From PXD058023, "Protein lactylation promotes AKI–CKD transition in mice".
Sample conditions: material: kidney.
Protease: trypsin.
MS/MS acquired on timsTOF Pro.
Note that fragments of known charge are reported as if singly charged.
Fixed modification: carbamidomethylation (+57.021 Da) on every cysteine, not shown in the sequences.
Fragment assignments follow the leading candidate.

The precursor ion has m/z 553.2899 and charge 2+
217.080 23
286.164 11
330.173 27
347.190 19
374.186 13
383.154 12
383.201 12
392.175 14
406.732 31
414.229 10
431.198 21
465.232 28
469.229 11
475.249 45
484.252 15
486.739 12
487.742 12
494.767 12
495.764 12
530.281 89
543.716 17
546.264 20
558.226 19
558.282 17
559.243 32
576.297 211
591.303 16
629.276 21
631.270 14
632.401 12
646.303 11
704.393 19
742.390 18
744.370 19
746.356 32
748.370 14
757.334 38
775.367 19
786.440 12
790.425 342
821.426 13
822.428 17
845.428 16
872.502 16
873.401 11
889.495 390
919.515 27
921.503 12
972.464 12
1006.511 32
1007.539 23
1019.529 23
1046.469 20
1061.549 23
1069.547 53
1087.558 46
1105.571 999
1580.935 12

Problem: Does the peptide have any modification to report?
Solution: Yes, report hydroxyisobutyrylation on K4.

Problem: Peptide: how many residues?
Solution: 9 residues in total.

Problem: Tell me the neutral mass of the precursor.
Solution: The value is 1104.565 Da, the product of (m/z − 1.00728) and 2.

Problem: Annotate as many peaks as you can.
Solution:
- y4, 475.249
- y5 +T, 576.297
- y6 +K(hib), 790.425
- y7 +V, 889.495
- b2 +SE, 217.080
- b4 +VK(hib), 530.281
- b6 +TD, 746.356
- b7 +V, 845.428
- y5-H2O, 558.282
- precursor, 1105.571

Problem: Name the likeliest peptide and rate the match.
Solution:
1. SEVK(hib)TDVNK (90%)